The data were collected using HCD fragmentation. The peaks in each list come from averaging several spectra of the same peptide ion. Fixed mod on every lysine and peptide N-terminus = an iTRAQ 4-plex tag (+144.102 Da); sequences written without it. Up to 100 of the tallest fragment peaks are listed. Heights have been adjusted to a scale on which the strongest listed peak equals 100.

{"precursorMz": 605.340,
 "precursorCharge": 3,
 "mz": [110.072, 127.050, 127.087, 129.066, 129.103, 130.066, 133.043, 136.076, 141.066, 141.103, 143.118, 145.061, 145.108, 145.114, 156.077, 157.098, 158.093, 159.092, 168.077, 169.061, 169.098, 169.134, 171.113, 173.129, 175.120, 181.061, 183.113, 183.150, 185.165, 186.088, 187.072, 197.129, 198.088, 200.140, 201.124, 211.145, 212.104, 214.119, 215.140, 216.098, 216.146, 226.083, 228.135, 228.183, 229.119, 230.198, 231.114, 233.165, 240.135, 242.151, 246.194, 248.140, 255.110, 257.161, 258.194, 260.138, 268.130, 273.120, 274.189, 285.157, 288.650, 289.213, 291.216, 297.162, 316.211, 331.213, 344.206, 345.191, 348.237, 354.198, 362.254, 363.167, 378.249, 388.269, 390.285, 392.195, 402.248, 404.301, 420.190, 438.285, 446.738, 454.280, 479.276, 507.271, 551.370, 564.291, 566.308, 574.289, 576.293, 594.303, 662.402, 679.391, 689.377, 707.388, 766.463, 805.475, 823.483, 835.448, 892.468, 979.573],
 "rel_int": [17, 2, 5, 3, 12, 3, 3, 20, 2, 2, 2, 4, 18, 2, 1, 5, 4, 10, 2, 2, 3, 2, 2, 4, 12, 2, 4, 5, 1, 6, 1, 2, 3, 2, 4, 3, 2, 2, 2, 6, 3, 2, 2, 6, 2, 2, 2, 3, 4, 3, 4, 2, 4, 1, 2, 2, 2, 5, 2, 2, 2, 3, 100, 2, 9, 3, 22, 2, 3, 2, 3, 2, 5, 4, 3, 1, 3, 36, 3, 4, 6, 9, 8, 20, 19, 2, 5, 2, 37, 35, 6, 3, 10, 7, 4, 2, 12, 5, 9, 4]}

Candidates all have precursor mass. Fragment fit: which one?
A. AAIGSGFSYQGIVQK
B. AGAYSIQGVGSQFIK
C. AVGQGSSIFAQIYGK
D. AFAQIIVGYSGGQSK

It's B: AGAYSIQGVGSQFIK. Number of matched b and y ions: 6 for A, 13 for B, 4 for C and 5 for D.

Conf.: confident
Ion assignments: 291.216 y1, 404.301 y2, 551.370 y3, 766.463 y5, 823.483 y6, 979.573 y8, 216.146 b1, 344.206 b3, 507.271 b4, 594.303 b5, 707.388 b6, 835.448 b7, 892.468 b8, 274.189 y1-NH3, 662.402 y4-NH3, 805.475 y6-H2O, 576.293 b5-H2O, 689.377 b6-H2O, 316.211 a3, 479.276 a4, 566.308 a5, 679.391 a6, 127.050 int. GS-H2O, 129.066 int. GA, 129.103 int. GV-CO, 145.061 int. GS, 157.098 int. GV, 158.093 int. QG-CO, 173.129 int. SI-CO, 183.113 int. SI-H2O, 186.088 int. QG, 198.088 int. SQ-H2O, 201.124 int. SI, 214.119 int. GVG, 216.098 int. SQ, 242.151 int. IQ, 255.110 int. GSQ-H2O, 273.120 int. GSQ, 285.157 int. QGV, 363.167 int. SQF, 420.190 int. GSQF, 136.076 imm. Y, 145.108 cleaved tag